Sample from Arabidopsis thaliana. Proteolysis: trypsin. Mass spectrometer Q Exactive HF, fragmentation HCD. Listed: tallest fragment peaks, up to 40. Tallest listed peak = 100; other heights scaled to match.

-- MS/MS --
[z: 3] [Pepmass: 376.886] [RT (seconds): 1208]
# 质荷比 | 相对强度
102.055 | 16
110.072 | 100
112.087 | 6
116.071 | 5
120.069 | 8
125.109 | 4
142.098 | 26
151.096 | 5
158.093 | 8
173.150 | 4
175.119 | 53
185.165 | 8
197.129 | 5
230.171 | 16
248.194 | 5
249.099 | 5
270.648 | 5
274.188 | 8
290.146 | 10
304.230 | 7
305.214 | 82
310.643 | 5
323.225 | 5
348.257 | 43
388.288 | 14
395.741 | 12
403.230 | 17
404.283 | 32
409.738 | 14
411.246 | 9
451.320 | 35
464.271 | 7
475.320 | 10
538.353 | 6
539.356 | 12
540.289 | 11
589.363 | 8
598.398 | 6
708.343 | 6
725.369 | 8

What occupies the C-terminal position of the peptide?
Arginine, symbol R.

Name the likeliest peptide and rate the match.
(tmtpro)-VANHLDR (firm, 99%)

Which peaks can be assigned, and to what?
110.072 H immonium, 112.087 R-NH3 immonium, 158.093 y1-NH3, 175.119 y1, 270.648 y4++, 290.146 y2, 305.214 intact tag, 403.230 y3, 404.283 b1, 475.320 b2, 540.289 y4, 589.363 b3, 708.343 y6-NH3, 725.369 y6

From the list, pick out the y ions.
y1, y2, y3, y4 and y6.

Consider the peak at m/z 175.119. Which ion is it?
The ion y1 accounts for m/z 175.119: the last residue (R), charge 1+.